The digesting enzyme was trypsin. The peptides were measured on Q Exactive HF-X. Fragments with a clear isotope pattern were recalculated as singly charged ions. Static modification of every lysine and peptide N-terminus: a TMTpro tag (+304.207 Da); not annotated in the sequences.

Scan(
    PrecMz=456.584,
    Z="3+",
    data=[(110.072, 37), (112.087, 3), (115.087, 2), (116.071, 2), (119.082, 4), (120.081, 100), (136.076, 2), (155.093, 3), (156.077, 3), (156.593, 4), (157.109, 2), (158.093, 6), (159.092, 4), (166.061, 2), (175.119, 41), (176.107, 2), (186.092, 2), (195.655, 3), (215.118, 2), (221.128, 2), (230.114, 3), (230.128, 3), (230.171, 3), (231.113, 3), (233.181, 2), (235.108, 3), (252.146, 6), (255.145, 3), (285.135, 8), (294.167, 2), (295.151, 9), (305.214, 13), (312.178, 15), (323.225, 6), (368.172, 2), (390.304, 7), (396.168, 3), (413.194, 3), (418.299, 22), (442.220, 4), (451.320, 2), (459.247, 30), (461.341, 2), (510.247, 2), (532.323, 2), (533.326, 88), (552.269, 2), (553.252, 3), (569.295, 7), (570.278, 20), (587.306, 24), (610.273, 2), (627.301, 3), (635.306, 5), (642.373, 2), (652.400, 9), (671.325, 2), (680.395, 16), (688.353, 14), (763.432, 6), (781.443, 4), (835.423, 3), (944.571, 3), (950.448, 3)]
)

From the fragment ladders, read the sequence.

The precursor at m/z 456.584, charge 3+, has a neutral mass of 1366.730 Da.

The y series goes from the C-terminus, and its starting value is water plus a proton (19.018):
y1 175.119: +156.101 = R
y2 312.178: +137.059 = H
y3 459.247: +147.069 = F
y4 587.306: +128.059 = Q
y5 688.353: +101.047 = T
y6 835.423: +147.070 = F
y7 950.448: +115.025 = D
Interval from the last y ion to the full peptide (MH+): 417.29 = L/I with the terminal +304.21

b series, N-terminal residue first, counted from a proton (1.007):
b1 418.299: +417.292 = L/I with the terminal +304.21
b2 533.326: +115.027 = D
b3 680.395: +147.069 = F
b4 781.443: +101.048 = T

The matching peptide is LDFTQFHR; 1366.732 Da is its calculated mass. The mass differences alone cannot distinguish L from I.

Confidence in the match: 99%
Matched peaks:
m/z 175.119: y1
m/z 312.178: y2
m/z 156.593: y2(2+)
m/z 459.247: y3
m/z 230.128: y3(2+)
m/z 587.306: y4
m/z 688.353: y5
m/z 835.423: y6
m/z 950.448: y7
m/z 418.299: b1
m/z 533.326: b2
m/z 680.395: b3
m/z 781.443: b4
m/z 157.109: y1-H2O
m/z 158.093: y1-NH3
m/z 294.167: y2-H2O
m/z 295.151: y2-NH3
m/z 442.220: y3-NH3
m/z 569.295: y4-H2O
m/z 570.278: y4-NH3
m/z 671.325: y5-NH3
m/z 763.432: b4-H2O
m/z 390.304: a1
m/z 652.400: a3
m/z 230.114: int TQ
m/z 285.135: int FH
m/z 413.194: int QFH
m/z 110.072: imm(H)
m/z 112.087: imm(R-NH3)
m/z 120.081: imm(F)
m/z 305.214: tag ion